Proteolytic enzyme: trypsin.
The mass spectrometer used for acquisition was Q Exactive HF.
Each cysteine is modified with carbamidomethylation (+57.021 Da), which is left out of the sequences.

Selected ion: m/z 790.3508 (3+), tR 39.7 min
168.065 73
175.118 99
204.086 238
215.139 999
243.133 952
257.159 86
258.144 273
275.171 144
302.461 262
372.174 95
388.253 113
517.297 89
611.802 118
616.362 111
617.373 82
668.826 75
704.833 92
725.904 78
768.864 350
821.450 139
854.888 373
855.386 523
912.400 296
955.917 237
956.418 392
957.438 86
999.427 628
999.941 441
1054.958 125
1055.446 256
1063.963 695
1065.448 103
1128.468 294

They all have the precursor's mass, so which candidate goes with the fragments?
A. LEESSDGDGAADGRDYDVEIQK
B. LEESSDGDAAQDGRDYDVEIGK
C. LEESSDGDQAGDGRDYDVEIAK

LEESSDGDGAADGRDYDVEIQK, option A. b and y ion matches: 15 for A, 9 for B and 10 for C.

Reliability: very high
Fragment ions: 215.139 -> a2, 243.133 -> b2, 257.159 -> y2-18, 258.144 -> y2-17, 275.171 -> y2, 372.174 -> b3, 388.253 -> y3, 517.297 -> y4, 611.802 -> y10^2, 616.362 -> y5, 704.833 -> y12^2, 768.864 -> y14^2, 854.888 -> y16^2, 855.386 -> y16^2 isotope, 912.400 -> y17^2, 955.917 -> y18^2, 956.418 -> y18^2 isotope, 999.427 -> y19^2, 1054.958 -> y20-18^2, 1055.446 -> y20-17^2, 1063.963 -> y20^2, 1128.468 -> y21^2